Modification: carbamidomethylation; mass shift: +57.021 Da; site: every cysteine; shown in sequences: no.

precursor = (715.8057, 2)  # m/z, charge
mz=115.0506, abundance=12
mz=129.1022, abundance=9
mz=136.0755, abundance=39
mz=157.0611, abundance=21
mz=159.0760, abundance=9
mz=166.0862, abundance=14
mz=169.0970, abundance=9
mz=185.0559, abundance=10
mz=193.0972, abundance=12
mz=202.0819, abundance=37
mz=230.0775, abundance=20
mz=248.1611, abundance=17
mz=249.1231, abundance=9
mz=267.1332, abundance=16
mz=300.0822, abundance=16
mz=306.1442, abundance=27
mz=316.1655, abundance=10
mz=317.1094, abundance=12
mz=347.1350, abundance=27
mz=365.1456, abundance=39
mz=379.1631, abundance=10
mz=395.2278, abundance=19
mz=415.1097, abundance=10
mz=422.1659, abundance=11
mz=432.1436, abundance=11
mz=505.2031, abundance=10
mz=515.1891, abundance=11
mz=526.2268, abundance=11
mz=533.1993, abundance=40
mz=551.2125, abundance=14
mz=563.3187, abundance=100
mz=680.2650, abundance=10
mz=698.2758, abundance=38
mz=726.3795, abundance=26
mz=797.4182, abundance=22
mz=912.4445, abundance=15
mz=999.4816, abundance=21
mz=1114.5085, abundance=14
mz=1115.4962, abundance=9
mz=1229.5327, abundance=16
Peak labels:
563.32 y5
136.08 immonium Y
202.08 b2
726.38 y6
797.42 y7
999.48 y9
230.08 internal ND
395.23 y3
248.16 y2
1229.53 y11
300.08 b3-NH3
912.44 y8
1114.51 y10
317.11 b3
415.11 b4-NH3
316.17 internal PAF
185.06 b2-NH3
169.10 internal PA
249.12 internal FT
129.10 y1-H2O
What it could be:
1. SNDDSDAYPAFTK	99%
Modifications: none; Theoretical neutral mass: 1429.5998 Da; Precursor mass error: -2.0 ppm; Intensity explained: 55%; Bonds covered: 9 of 12; Organism: Homo sapiens; Residues the ladder does not order: S1-N2, P9-A10, T12-K13

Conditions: This one is from Homo sapiens. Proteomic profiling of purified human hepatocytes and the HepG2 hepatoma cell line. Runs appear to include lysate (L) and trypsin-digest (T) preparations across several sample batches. Recorded for this sample: method: Q Exactive, LC-MS/MS. The peptide ions were fragmented by HCD.